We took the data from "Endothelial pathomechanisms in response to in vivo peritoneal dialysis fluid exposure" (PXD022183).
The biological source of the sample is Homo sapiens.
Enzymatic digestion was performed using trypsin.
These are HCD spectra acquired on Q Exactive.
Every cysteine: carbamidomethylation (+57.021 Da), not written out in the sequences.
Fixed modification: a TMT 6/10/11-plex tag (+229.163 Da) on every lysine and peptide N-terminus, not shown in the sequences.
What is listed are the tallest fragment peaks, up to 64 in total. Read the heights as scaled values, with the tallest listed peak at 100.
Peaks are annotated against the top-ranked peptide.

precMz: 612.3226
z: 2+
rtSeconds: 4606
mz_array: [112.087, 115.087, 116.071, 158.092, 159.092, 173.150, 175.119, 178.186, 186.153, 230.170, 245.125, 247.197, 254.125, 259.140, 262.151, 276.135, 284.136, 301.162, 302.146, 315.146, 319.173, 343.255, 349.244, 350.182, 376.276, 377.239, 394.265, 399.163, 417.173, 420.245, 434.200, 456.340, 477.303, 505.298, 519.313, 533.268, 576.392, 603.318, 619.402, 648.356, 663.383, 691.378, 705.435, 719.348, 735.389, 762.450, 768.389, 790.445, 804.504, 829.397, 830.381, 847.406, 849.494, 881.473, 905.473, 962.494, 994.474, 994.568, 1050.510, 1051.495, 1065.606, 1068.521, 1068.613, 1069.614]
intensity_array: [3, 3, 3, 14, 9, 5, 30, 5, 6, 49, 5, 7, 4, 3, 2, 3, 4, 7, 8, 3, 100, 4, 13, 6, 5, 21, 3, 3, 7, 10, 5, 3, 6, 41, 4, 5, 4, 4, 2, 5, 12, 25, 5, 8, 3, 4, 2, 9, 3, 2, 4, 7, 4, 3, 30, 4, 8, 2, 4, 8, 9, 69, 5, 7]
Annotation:
ion	m/z
y1	175.119
y2	262.151
y3	319.173
y4	434.200
y5	533.268
y6	719.348
y7	847.406
b1	377.239
b2	505.298
b3	691.378
b4	790.445
b5	905.473
b6	962.494
y1-NH3	158.092
y2-NH3	245.125
y3-H2O	301.162
y3-NH3	302.146
y4-NH3	417.173
y7-H2O	829.397
y7-NH3	830.381
a1	349.244
a2	477.303
a3	663.383
a4	762.450
p-H2O++	603.318
internal-QW	315.146
immonium R-NH3	112.087
immonium W	159.092
intact tag	230.170
Hits:
* FQWVDGSR, probability 99%
PTMs: only the fixed ones
Molecular formula: C53[13C]4H83N14[15N]O15
Precursor mass error: +0.7 ppm
Share of listed intensity explained: 66%
From protein: Bone marrow proteoglycan (PRG2, P13727)
Order taken from the database: none